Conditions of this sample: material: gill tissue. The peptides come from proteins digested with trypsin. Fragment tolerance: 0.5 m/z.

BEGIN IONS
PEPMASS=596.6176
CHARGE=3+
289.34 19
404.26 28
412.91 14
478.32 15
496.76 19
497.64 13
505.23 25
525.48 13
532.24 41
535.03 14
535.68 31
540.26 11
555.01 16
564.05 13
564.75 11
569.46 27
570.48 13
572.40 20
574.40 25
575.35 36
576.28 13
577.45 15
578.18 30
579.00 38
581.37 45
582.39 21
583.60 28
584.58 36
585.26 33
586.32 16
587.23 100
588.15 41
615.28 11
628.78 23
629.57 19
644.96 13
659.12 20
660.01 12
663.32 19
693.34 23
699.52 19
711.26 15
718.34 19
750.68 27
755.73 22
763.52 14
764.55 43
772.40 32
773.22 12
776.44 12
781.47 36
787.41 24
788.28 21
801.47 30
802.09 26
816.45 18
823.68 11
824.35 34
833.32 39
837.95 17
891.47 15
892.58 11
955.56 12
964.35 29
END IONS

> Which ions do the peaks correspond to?
ion	m/z
y3+ +DNR	404.26
y4+ +Q	532.24
y6+ +DA	718.34
y7+ +D	833.32
y8+ +M	964.35
y13++	764.55
y14++ +M[Oxidation]	837.95
b7+	824.35
b7++	412.91
b8+ +M	955.56
b8++	478.32
b9++ +D	535.68
b11++ +DA	628.78

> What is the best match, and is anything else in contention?
#1 IM[Oxidation]VTHLLMDDAQDNR	98%

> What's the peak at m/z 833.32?
m/z: 833.32 | Ion: y7+ | Description: the last 7 residues (DDAQDNR), charge 1+

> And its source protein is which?
AprA (aprA, A8JZM3, Bathymodiolus thermophilus), residues 166 to 180.